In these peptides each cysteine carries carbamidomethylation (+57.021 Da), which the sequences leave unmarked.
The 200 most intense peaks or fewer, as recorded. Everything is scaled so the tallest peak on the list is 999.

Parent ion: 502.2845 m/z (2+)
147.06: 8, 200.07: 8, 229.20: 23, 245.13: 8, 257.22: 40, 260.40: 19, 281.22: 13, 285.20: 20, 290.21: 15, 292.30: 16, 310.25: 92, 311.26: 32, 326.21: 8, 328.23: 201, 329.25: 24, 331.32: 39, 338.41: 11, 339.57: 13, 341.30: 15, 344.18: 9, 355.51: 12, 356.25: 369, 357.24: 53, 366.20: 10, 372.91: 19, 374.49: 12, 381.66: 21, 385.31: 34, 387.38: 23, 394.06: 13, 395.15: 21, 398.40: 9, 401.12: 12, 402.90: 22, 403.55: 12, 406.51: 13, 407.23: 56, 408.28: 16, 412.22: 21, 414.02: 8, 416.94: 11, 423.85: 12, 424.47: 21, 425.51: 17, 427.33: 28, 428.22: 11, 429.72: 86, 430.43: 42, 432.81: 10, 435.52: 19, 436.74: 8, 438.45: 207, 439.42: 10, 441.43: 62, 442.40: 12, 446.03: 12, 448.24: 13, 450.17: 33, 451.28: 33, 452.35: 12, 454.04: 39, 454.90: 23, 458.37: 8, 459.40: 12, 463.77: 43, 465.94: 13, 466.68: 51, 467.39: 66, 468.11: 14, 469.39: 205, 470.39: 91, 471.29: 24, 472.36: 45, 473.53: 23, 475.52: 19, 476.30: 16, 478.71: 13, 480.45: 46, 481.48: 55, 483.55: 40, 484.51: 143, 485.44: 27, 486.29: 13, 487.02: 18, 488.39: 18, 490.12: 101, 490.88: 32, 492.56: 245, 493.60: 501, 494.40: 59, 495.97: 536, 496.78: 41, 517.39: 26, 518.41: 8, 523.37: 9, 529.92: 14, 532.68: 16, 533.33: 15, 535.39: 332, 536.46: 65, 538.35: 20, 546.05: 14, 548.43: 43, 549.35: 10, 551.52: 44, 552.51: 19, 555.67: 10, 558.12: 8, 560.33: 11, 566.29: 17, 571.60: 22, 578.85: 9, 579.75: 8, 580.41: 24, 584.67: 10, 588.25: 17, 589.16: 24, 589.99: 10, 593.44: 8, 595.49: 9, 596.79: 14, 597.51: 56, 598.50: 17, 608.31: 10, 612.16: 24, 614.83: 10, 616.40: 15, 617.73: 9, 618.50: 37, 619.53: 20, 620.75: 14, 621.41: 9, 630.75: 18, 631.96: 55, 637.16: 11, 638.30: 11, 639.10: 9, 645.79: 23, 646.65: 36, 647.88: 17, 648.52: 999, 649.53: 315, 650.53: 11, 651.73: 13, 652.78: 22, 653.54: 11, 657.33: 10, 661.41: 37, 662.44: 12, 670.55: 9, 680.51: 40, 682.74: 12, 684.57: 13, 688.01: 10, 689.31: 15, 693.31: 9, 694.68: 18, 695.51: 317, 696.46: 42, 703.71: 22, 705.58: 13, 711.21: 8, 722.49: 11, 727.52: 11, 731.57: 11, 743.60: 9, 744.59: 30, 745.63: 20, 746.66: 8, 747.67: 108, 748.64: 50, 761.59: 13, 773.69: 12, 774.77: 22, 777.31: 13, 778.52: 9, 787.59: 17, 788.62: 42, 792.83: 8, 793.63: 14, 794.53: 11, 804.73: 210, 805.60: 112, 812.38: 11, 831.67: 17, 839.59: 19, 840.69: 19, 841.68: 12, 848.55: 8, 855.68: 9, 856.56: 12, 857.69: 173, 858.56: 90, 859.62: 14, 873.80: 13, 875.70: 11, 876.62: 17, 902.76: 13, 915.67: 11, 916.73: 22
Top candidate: AGAGVIQM[Oxidation]IK [confident]
Modifications: oxidation on M8
Calculated mass: 1002.5532 Da
Bonds covered: 8 of 9
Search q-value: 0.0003
Protein: Uncharacterized protein (SELMODRAFT_428388, D8T2M9)
Location: 166-175
Protein's organism: Selaginella moellendorffii
Neutral mass: 1002.554 Da
Stretches of unproven order: A1-G2
Identified fragments:
229.20  a4
257.22  b4
328.23  a5
356.25  b5
357.24  b5+i
407.23  y3
408.28  y3+i
438.45  y8(2+)
469.39  b6
493.60  precursor-H2O(2+)
517.39  y4-H2O
518.41  y4-H2O+i
535.39  y4
536.46  y4+i
580.41  b7-NH3
597.51  b7
598.50  b7+i
648.52  y5
649.53  y5+i
744.59  b8
747.67  y6
748.64  y6+i
804.73  y7
805.60  y7+i
857.69  b9
858.56  b9+i

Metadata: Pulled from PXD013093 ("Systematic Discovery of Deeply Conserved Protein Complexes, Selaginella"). Source species: Selaginella moellendorffii. The sample: run type: fraction series; material: green tissue; extract: native protein extract, size exclusion chromatography; fraction: SEC fraction 30. Protease for the digest: trypsin. Which instrument? Orbitrap Fusion Lumos. Fragment m/z values are accurate only to about 0.5.